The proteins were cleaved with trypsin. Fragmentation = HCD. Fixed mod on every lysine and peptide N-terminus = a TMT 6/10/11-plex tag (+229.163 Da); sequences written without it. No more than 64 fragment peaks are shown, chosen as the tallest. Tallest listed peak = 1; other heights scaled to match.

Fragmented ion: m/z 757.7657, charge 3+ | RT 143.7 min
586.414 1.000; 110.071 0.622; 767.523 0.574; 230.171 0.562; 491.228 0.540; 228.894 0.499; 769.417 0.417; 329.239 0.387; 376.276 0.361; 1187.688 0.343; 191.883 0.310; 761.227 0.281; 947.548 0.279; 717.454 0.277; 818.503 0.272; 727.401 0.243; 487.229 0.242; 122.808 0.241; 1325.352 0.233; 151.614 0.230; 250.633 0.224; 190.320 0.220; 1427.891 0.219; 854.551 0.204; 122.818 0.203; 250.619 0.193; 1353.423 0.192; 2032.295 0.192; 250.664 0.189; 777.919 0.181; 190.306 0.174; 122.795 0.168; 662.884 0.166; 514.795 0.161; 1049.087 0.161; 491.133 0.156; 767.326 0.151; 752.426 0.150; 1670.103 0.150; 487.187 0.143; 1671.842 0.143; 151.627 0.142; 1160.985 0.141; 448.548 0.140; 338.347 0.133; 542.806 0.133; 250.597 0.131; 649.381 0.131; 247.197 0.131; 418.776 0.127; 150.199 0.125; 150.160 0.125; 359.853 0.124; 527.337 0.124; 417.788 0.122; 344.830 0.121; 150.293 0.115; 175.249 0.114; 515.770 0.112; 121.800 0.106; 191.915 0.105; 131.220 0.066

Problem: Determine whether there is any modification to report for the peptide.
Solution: No modification to report.

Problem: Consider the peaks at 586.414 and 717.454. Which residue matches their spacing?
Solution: Peak-to-peak difference 131.040; matches methionine (M), residue mass 131.040.

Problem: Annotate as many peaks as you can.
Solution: 376.276 y1, 586.414 y3, 717.454 y4, 818.503 y5, 947.548 y6, 542.806 y7^2+, 329.239 b1, 527.337 b3, 854.551 b6, 1187.688 b9, 662.884 b10^2+, 727.401 b11^2+, 777.919 b12^2+, 110.071 imm. H, 230.171 cleaved tag

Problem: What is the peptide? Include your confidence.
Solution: {"VPTLLTFGEHETMPLK": "very high"}

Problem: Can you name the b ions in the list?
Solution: b1, b3, b6, b9, b10, b11 and b12.

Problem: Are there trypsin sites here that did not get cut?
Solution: The peptide contains none.